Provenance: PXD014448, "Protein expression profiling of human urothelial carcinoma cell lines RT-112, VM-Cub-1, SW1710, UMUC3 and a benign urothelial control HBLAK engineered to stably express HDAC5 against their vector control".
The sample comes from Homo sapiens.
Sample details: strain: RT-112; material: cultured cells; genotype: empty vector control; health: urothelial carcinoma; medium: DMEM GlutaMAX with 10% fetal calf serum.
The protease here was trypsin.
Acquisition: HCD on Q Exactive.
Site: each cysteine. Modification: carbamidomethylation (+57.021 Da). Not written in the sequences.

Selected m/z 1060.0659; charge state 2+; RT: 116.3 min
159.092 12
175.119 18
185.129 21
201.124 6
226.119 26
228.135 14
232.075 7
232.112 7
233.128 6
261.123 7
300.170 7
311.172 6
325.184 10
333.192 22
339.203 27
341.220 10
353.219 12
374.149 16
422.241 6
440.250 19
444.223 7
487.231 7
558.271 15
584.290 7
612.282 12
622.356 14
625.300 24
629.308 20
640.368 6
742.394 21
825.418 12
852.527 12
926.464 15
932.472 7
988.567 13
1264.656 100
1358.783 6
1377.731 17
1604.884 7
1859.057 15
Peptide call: LAACVNLIPQITSIYEWK
Match confidence: very strong
Modified residues: only the fixed ones | Elemental formula: C98H155N23O27S | Monoisotopic mass: 2118.1183 Da | Share of listed intensity explained: 72% | Taxon: Homo sapiens | Observed mass: 2118.117 Da
Identified fragments:
159.092 12 W immonium
175.119 18 ?
185.129 21 b2+
201.124 6 internal-SI
226.119 26 internal-PQ
228.135 14 internal-NL
232.075 7 internal-AC
232.112 7 ?
233.128 6 ?
261.123 7 ?
300.170 7 ?
311.172 6 ?
325.184 10 ?
333.192 22 y2+
339.203 27 internal-IPQ
341.220 10 internal-NLI
353.219 12 ?
374.149 16 internal-CVN
422.241 6 ?
440.250 19 internal-PQIT
444.223 7 y3-H2O+
487.231 7 internal-CVNL
558.271 15 ?
584.290 7 ?
612.282 12 b6-NH3+
622.356 14 ?
625.300 24 y4+
629.308 20 b6+
640.368 6 internal-PQITSI
742.394 21 b7+
825.418 12 y6+
852.527 12 ?
926.464 15 y7+
932.472 7 ?
988.567 13 ?
1264.656 100 y10+
1358.783 6 ?
1377.731 17 y11+
1604.884 7 y13+
1859.057 15 ?